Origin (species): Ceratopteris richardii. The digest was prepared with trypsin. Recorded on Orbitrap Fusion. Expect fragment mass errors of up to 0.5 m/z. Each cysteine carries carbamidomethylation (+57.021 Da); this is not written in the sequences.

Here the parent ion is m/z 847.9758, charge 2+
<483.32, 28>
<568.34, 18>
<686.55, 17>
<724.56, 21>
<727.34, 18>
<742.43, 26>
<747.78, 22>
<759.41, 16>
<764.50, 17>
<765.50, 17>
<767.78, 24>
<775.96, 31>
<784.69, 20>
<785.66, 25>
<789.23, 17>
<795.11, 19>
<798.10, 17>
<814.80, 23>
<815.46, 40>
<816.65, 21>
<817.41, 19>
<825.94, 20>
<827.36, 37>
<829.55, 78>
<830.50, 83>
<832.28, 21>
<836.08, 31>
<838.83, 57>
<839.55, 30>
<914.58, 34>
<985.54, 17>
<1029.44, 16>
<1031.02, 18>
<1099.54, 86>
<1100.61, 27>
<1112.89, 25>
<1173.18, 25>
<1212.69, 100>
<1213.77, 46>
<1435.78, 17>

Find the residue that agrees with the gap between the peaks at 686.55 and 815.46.
Observed 128.91, residue mass 129.04, matched to glutamate (E).

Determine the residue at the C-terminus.
K (lysine).

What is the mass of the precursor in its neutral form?
1693.937 Da. Working: subtract the proton mass 1.00728 from the m/z, then multiply by 2.

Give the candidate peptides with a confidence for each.
SGGPAILNAVEQALNLK [secure]

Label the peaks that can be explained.
b6 483.32 | a7 568.34 | y6 686.55 | y14++ 747.78 | y15++ 775.96 | y7 815.46 | y7 isotope 816.65 | parent-H2O++ 838.83 | y8 914.58 | y9 985.54 | y10 1099.54 | y10 isotope 1100.61 | y11 1212.69 | y11 isotope 1213.77 | b15 1435.78

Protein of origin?
Chalcone synthase (KP509_02G034200, A0A8T2V4K3), residues 365 to 381.

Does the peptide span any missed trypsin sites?
There are none.

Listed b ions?
b6 and b15.

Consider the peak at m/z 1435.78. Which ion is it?
Ion: b15. m/z: 1435.78. Corresponds to the first 15 residues (SGGPAILNAVEQALN), charge 1+.